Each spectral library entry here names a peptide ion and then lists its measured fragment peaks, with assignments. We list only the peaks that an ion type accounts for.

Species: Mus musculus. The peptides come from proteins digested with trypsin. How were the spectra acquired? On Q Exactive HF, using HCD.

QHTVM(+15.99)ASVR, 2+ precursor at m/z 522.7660
715.410 <100> = y7-CH4SO, 249.098 <95> = b2-NH3, 779.408 <76> = y7, 513.761 <68> = prec-H2O++, 515.294 <51> = y5-CH4SO
248.114 <47> = b2-H2O, 350.146 <41> = b3-NH3, 614.363 <39> = y6-CH4SO, 579.293 <31> = y5, 678.362 <27> = y6
175.119 <27> = y1, 266.125 <22> = b2, 458.736 <22> = y8++, 432.259 <22> = y4, 449.731 <12> = y8-H2O++
361.219 <10> = y3, 761.392 <8> = y7-H2O
How sure: 99%

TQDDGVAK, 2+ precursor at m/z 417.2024
604.293 <100> = y6, 218.150 <69> = y2, 147.113 <54> = y1, 715.325 <52> = y7-NH3, 230.113 <31> = b2
374.240 <28> = y4, 489.266 <25> = y5, 288.083 <23> = int. DDG, 357.674 <16> = y7-H2O++, 387.151 <15> = int. DDGV
212.103 <11> = b2-H2O, 200.139 <10> = y2-H2O, 272.123 <10> = int. DGV
How sure: 99%

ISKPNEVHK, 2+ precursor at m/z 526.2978
723.378 <100> = y6, 216.134 <52> = int. SK, 284.172 <18> = y2, 469.758 <17> = y8++, 938.514 <16> = y8
705.375 <15> = y6-H2O, 147.113 <14> = y1, 426.239 <14> = y7++, 577.274 <11> = int. PNEVH, 266.162 <10> = y2-H2O
198.124 <9> = int. SK-H2O, 851.475 <9> = y7, 173.128 <9> = a2, 362.193 <8> = y6++, 440.217 <8> = int. PNEV
201.124 <7> = b2, 341.147 <7> = int. PNE, 417.731 <7> = y7-NH3++, 626.326 <5> = y5, 517.292 <5> = prec-H2O++
383.240 <5> = y3, 417.236 <4> = y7-H2O++, 237.136 <4> = int. VH
How sure: 99%